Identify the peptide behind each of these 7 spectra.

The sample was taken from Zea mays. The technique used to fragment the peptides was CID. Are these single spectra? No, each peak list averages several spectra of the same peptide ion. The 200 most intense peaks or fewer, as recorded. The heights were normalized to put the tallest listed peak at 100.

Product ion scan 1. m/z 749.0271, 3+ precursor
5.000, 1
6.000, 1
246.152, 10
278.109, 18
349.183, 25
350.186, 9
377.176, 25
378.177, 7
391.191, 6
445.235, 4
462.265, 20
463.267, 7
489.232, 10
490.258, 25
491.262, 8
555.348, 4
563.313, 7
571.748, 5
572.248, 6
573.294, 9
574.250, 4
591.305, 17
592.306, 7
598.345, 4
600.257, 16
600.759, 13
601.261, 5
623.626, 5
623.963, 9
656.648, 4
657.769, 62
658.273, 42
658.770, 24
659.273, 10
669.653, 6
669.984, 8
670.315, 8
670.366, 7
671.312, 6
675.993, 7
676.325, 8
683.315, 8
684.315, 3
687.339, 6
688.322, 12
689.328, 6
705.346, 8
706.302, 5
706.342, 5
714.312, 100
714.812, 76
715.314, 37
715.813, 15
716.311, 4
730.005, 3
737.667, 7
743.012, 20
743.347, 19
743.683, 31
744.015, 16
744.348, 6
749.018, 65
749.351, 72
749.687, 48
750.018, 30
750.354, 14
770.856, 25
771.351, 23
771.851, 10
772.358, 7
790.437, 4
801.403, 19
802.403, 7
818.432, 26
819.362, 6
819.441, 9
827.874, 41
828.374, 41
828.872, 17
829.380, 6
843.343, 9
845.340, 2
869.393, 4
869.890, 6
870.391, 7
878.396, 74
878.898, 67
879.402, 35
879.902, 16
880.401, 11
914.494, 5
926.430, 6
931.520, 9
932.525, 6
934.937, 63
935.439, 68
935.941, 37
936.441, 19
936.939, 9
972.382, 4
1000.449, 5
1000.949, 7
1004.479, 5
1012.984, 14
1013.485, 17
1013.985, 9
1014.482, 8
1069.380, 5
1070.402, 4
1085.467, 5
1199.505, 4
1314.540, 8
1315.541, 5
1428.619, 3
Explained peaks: y2 246.152; b3 278.109; a4 349.183; a4 iso1 350.186; b4 377.176; b4 iso1 378.177; a5 462.265; a5 iso1 463.267; y5 489.232; b5 490.258; b5 iso1 491.262; a6 563.313; y11++ 571.748; y11++ iso1 572.248; b6-H2O 573.294; b6 591.305; b6 iso1 592.306; y12++ 600.257; y12++ iso1 600.759; y12++ iso2 601.261; y19+++ 656.648; y13++ 657.769; y13++ iso1 658.273; y13++ iso2 658.770; y13++ iso3 659.273; y7 683.315; y7 iso1 684.315; b7-H2O 687.339; b7-NH3 688.322; b7-NH3 iso1 689.328; b7 705.346; b7 iso1 706.342; y14++ 714.312; y14++ iso1 714.812; y14++ iso2 715.314; y14++ iso3 715.813; y21+++ 730.005; precursor-H2O+++ 743.012; precursor-H2O+++ iso1 743.347; precursor-H2O+++ iso2 743.683; precursor-H2O+++ iso3 744.015; precursor+++ 749.018; precursor+++ iso1 749.351; precursor+++ iso2 749.687; precursor+++ iso3 750.018; y15++ 770.856; y15++ iso1 771.351; y15++ iso2 771.851; y15++ iso3 772.358; a8 790.437; b8-NH3 801.403; b8-NH3 iso1 802.403; b8 818.432; y16-NH3++ 819.362; b8 iso1 819.441; y16++ 827.874; y16++ iso1 828.374; y16++ iso2 828.872; y16++ iso3 829.380; y8 843.343; y17-H2O++ 869.393; b17-H2O++ 869.890; b17-H2O++ iso1 870.391; y17++ 878.396; y17++ iso1 878.898; y17++ iso2 879.402; y17++ iso3 879.902; b9-NH3 914.494; y18-NH3++ 926.430; b9 931.520; b9 iso1 932.525; y18++ 934.937; y18++ iso1 935.439; y18++ iso2 935.941; y18++ iso3 936.441; y9 972.382; b20++ 1000.449; b20++ iso1 1000.949; y20-NH3++ 1004.479; y20++ 1012.984; y20++ iso1 1013.485; y20++ iso2 1013.985; y20++ iso3 1014.482; y10 1085.467; y12 1199.505; y13 1314.540; y13 iso1 1315.541
Top hit: GYGVLTNIIN(+0.98)GGLEC(+57.02)GHGADAR
Reliability: near certain, 99%
Next best: nothing close
Mods: deamidation on N10 and carbamidomethylation on C15
Formula: C94H149N29O33S

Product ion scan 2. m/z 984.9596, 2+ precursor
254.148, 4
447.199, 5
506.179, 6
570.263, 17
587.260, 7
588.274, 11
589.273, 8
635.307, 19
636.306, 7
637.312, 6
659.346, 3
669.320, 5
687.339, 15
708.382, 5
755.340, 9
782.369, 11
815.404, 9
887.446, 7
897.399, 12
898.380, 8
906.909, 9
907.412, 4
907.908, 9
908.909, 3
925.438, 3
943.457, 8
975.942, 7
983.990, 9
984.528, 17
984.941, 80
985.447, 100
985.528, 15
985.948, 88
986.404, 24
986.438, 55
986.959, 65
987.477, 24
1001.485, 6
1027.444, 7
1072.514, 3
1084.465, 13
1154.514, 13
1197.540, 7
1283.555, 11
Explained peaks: b6-H2O 570.263; b6 588.274; b6 iso1 589.273; y5 635.307; y5 iso1 636.306; y5 iso2 637.312; a7 659.346; b7-H2O 669.320; b7 687.339; y6 782.369; b8 815.404; y7 897.399; y15-NH3++ 898.380; y15++ 906.909; y15++ iso1 907.412; b9-H2O 925.438; b9 943.457; precursor-H2O++ 975.942; precursor++ 984.941; precursor++ iso1 985.447; precursor++ iso2 985.948; precursor++ iso3 986.438; b10 1072.514; y9 1154.514
Top hit: GVC(+57.02)GTIVQQEDFPFSER
Reliability: near certain, 99%
Next best: nothing close
Mods: carbamidomethylation on C3
Formula: C85H129N23O29S

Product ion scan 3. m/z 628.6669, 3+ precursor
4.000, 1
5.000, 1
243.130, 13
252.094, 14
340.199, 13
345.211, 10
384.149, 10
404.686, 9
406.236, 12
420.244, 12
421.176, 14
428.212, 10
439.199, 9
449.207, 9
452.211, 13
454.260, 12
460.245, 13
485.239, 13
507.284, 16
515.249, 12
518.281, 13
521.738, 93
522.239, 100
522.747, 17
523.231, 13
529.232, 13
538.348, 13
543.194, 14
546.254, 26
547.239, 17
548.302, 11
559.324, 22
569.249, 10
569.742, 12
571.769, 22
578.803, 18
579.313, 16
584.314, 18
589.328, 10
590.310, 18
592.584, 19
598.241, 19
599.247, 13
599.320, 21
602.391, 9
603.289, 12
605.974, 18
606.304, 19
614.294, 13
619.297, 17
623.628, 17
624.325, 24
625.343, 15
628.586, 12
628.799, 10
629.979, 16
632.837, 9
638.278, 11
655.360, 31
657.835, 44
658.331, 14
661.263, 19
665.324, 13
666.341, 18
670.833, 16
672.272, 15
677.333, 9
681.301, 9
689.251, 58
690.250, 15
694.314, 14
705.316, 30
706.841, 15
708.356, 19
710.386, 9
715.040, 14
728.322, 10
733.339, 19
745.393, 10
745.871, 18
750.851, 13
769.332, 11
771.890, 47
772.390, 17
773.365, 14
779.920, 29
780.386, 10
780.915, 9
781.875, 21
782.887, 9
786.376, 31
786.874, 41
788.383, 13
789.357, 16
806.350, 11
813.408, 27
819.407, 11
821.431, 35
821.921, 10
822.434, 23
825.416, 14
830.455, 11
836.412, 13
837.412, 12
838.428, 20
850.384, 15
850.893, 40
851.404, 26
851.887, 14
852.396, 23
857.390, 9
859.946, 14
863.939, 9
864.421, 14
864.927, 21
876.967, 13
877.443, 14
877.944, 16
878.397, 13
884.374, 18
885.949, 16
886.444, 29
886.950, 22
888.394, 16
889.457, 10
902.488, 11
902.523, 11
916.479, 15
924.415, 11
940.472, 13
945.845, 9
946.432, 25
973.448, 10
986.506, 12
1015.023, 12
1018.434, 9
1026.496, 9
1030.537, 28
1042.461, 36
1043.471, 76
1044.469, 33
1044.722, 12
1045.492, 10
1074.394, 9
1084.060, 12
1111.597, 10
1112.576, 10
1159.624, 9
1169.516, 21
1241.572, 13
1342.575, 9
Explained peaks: b2 243.130; y3 345.211; y4 460.245; y5 559.324; y10++ 584.314; b10-NH3++ 590.310; y11++ 657.835; y11++ iso1 658.331; y12-NH3++ 706.841; y13++ 771.890; y13++ iso1 772.390; y14++ 821.431; y14++ iso1 821.921; b7-H2O 836.412; b7-H2O iso1 837.412; y15-H2O++ 876.967; y15-NH3++ 877.443; y15-NH3++ iso1 877.944; y15++ 885.949; y15++ iso1 886.444; y15++ iso2 886.950; y8 902.488; y9 1030.537
Top hit: IEVIDFHQTLEVN(+0.98)GIR
Reliability: near certain, 99%
Next best: nothing close
Mods: deamidation on N13
Formula: C84H134N22O27

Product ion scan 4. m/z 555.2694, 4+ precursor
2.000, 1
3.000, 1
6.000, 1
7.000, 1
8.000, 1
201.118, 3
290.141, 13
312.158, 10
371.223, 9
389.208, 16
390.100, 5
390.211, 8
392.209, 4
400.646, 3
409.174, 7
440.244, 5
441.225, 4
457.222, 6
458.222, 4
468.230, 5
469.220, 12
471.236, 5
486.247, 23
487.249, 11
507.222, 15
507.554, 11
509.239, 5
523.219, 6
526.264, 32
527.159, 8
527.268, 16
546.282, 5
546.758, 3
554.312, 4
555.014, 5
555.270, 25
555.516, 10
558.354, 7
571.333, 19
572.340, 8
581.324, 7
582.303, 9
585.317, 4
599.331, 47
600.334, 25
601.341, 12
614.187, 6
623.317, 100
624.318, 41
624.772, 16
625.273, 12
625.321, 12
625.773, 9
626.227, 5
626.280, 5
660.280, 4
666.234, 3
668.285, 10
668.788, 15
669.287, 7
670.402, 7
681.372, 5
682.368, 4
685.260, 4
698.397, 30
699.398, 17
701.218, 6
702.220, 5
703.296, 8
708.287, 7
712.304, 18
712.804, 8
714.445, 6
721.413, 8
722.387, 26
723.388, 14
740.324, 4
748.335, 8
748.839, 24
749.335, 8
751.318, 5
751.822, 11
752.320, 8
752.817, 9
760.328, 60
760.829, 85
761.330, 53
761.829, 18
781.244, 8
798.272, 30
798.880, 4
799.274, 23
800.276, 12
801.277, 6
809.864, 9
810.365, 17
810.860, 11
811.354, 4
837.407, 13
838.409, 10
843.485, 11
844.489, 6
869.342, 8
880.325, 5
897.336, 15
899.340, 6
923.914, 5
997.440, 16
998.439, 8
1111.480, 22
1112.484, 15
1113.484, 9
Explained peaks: y2 290.141; y5++ 312.158; b3 371.223; y3 389.208; y3 iso1 390.211; PSSH internal 409.174; EDIV internal 457.222; b4-NH3 469.220; LEDI internal 471.236; b4 486.247; b4 iso1 487.249; y4-NH3 509.239; y4 526.264; y4 iso1 527.268; a5 571.333; a5 iso1 572.340; b5-H2O 581.324; b5-NH3 582.303; b5 599.331; b5 iso1 600.334; b5 iso2 601.341; y5 623.317; y5 iso1 624.318; y5 iso2 625.321; y11++ 668.788; y11++ iso1 669.287; a6 670.402; b6-NH3 681.372; b6-NH3 iso1 682.368; b6 698.397; b6 iso1 699.398; y12-H2O++ 703.296; y12++ 712.304; y12++ iso1 712.804; y6 722.387; y6 iso1 723.388; b13-NH3++ 740.324; y13-H2O++ 751.822; y13-H2O++ iso1 752.320; y13-H2O++ iso2 752.817; y13++ 760.829; y13++ iso1 761.330; y13++ iso2 761.829; y14++ 810.365; y14++ iso1 810.860; y14++ iso2 811.354; y7 837.407; y7 iso1 838.409; y8 997.440; y8 iso1 998.439
Top hit: KLEDIVPSSHN(+0.98)C(+57.02)DVPHVDR
Reliability: near certain, 99%
Next best: nothing close
Mods: deamidation on N11 and carbamidomethylation on C12
Formula: C93H148N28O33S

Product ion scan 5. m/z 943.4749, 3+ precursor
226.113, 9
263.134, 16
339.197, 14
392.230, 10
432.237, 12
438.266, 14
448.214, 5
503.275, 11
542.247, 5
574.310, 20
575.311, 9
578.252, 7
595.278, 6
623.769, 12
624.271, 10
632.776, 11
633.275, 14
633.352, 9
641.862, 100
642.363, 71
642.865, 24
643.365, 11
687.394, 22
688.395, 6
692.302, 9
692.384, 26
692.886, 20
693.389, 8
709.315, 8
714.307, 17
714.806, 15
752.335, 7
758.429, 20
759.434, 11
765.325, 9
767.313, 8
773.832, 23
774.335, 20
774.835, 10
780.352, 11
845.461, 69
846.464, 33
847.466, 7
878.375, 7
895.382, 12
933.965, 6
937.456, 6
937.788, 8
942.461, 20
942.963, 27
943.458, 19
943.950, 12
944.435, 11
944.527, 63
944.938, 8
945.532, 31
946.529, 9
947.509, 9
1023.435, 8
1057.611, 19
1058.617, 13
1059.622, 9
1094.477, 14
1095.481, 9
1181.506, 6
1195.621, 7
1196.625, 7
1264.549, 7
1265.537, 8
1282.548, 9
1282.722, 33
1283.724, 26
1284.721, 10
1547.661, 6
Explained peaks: PQ internal 226.113; PQI internal 339.197; y4 432.237; PQIV internal 438.266; y5 503.275; y6 574.310; y6 iso1 575.311; b5-NH3 578.252; b5 595.278; y13-NH3++ 633.352; y13++ 641.862; y13++ iso1 642.363; y13++ iso2 642.865; y13++ iso3 643.365; y7 687.394; y7 iso1 688.395; b6-NH3 692.302; y14++ 692.384; y14++ iso1 692.886; y14++ iso2 693.389; b6 709.315; y8 758.429; y8 iso1 759.434; b7 780.352; y9 845.461; y9 iso1 846.464; y9 iso2 847.466; b8 895.382; precursor-H2O+++ 937.456; precursor-H2O+++ iso1 937.788; precursor+++ 943.458; b9 1023.435; y11 1057.611; y11 iso1 1058.617; y11 iso2 1059.622; b10 1094.477; b10 iso1 1095.481; b11 1181.506; b12-H2O 1264.549; b12-NH3 1265.537; b12 1282.548; y13 1282.722; y13 iso1 1283.724; y13 iso2 1284.721
Top hit: LFGNYNADQASTYTPQIVSAIAAGVEK
Reliability: near certain, 99%
Next best: nothing close
Mods: none
Formula: C126H194N32O42

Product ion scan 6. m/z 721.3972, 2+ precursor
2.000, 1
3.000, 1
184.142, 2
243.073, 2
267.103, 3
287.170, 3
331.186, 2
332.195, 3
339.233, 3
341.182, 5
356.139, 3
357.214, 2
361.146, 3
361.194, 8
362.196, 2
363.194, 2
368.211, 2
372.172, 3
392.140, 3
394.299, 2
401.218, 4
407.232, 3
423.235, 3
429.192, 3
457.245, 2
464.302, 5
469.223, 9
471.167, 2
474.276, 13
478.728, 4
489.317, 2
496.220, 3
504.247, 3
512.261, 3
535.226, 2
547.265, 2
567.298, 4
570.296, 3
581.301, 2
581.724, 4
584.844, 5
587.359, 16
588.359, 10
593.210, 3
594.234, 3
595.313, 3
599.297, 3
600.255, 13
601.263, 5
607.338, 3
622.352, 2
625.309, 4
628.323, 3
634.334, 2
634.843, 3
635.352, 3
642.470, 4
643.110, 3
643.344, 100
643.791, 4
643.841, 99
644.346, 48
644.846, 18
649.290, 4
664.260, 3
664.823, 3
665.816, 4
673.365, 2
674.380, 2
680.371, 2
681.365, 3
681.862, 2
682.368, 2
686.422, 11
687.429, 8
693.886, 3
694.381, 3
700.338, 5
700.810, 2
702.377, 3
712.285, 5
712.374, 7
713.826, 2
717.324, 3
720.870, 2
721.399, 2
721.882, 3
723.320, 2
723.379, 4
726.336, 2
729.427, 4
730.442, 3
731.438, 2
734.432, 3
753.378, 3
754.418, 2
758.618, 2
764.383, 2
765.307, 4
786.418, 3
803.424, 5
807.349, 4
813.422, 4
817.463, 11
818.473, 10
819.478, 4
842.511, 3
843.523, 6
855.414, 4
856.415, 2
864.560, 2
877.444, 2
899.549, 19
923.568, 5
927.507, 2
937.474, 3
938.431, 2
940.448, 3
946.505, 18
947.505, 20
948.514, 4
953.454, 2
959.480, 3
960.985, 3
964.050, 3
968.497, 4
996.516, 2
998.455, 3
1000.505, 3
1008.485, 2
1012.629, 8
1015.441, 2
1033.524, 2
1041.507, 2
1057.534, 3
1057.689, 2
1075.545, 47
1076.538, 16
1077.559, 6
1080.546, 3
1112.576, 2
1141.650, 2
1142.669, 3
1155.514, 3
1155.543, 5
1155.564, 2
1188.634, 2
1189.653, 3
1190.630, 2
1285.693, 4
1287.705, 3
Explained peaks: y2 361.194; y2 iso1 362.196; IEE internal 372.172; y3-NH3 457.245; PIEE internal 469.223; y3 474.276; y4 587.359; y4 iso1 588.359; PIEEM internal 600.255; PIEEM internal iso1 601.263; b6 625.309; y10-H2O++ 634.334; y10-H2O++ iso1 634.843; y10-H2O++ iso2 635.352; y10++ 643.344; y10++ iso1 643.841; y10++ iso2 644.346; y10++ iso3 644.846; y5 686.422; y5 iso1 687.429; precursor-H2O++ 712.374; y6 817.463; y6 iso1 818.473; y6 iso2 819.478; b8 855.414; b8 iso1 856.415; y7 946.505; y7 iso1 947.505; y7 iso2 948.514; b9 968.497; y8-H2O 1057.534; y8 1075.545; y8 iso1 1076.538; y8 iso2 1077.559; y9 1188.634; y10 1285.693
Top hit: GVPIEEMVLLWR
Reliability: near certain, 99%
Next best: nothing close
Mods: none
Formula: C67H108N16O17S

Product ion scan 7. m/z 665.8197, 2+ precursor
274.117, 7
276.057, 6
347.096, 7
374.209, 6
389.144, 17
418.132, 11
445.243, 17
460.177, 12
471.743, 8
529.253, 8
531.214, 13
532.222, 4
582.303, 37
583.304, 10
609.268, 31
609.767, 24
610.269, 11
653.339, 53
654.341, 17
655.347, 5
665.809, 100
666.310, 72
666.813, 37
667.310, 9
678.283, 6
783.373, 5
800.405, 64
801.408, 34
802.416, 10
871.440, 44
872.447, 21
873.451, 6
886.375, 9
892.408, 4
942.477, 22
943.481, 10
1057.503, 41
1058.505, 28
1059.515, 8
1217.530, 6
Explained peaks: b2 274.117; C(+57.02)D internal 276.057; C(+57.02)DA internal 347.096; y3 374.209; b3 389.144; C(+57.02)DAA internal 418.132; y4 445.243; b4 460.177; y9++ 471.743; y10++ 529.253; b5 531.214; b5 iso1 532.222; y5 582.303; y5 iso1 583.304; y11++ 609.268; y11++ iso1 609.767; y11++ iso2 610.269; y6 653.339; y6 iso1 654.341; y6 iso2 655.347; precursor++ 665.809; precursor++ iso1 666.310; precursor++ iso2 666.813; precursor++ iso3 667.310; b6 678.283; y7-NH3 783.373; y7 800.405; y7 iso1 801.408; y7 iso2 802.416; y8 871.440; y8 iso1 872.447; y8 iso2 873.451; b8 886.375; y9 942.477; y9 iso1 943.481; y10 1057.503; y10 iso1 1058.505; y10 iso2 1059.515; y11 1217.530
Top hit: LC(+57.02)DAAFAHAQAR
Reliability: near certain, 99%
Next best: nothing close
Mods: carbamidomethylation on C2
Formula: C56H87N19O17S